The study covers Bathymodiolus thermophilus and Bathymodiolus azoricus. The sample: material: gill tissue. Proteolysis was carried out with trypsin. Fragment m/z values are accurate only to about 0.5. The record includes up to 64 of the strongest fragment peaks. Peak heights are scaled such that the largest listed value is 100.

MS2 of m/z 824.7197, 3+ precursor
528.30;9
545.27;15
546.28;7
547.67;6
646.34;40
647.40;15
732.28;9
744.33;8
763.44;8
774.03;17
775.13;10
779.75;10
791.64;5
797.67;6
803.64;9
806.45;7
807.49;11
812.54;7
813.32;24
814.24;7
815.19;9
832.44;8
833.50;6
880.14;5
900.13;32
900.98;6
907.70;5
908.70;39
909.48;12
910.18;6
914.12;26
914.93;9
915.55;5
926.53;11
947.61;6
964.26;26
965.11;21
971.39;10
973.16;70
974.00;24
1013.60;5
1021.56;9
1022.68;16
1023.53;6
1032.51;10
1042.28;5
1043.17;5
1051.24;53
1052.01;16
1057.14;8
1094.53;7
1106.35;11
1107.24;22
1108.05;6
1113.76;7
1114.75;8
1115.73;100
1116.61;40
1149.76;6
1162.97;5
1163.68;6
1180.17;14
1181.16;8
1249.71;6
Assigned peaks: y5 (545.27), y6 (646.34), y7 (832.44), y8 (947.61), y9 (1094.53), y13(2+) (774.03), y15(2+) (880.14), y16(2+) (908.70), y17(2+) (973.16), y18(2+) (1022.68), y19(2+) (1051.24), y20(2+) (1115.73), y20(3+) (744.33), y21(2+) (1180.17), b5 (528.30), b9 (926.53), b12 (1249.71), b14(2+) (763.44), b16(2+) (914.12), b18(2+) (1021.56), b19(2+) (1057.14), b21(2+) (1149.76), y5 13C (546.28), y6 13C (647.40)
Proposed sequence: IEEGVEGLVHVSEM[Oxidation]DWTNANAR
Probability: 99%
Molecular formula: C104H162N30O38S
Share of listed intensity explained: 53%
Bond coverage: 17 of 21